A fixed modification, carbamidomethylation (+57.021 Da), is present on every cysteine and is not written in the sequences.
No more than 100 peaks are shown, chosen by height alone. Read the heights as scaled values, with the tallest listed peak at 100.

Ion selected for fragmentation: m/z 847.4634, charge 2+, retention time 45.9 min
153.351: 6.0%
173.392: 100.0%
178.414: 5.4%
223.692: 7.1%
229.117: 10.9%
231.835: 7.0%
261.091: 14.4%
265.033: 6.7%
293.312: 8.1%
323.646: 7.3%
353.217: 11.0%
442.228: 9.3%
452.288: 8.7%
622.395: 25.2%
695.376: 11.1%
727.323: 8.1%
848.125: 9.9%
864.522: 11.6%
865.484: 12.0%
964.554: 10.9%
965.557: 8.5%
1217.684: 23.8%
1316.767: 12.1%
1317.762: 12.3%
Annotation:
261.091,y2-H2O
353.217,b4
452.288,b5
622.395,b7
864.522,b9
1217.684,b13
1316.767,b14
1317.762,b14 13C
Peptide candidates:
1. GPVVVGIIEGPAQVVEM - 90%
Mods: none
Formula: C76H128N18O23S
Calculated monoisotopic mass: 1692.9120 Da
Error: +0.1 ppm
Intensity explained: 34%
Bonds covered: 6 of 16
Taxon: Ferrimicrobium acidiphilum
Observed mass: 1692.912 Da

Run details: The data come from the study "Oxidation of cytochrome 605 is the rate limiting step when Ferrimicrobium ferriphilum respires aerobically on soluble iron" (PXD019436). The sample was sourced from Ferrimicrobium acidiphilum DSM 19497. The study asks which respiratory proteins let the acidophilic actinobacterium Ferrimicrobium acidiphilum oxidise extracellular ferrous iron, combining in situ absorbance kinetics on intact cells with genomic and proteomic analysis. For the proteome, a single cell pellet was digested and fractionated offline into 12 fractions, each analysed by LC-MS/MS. Conditions of this sample: run type: fraction series; strain: DSM 19497; material: cells; fraction: basic reverse phase fraction 10. Proteins were digested with trypsin. The peptide ions were fragmented by HCD; the mass spectrometer was Orbitrap Fusion.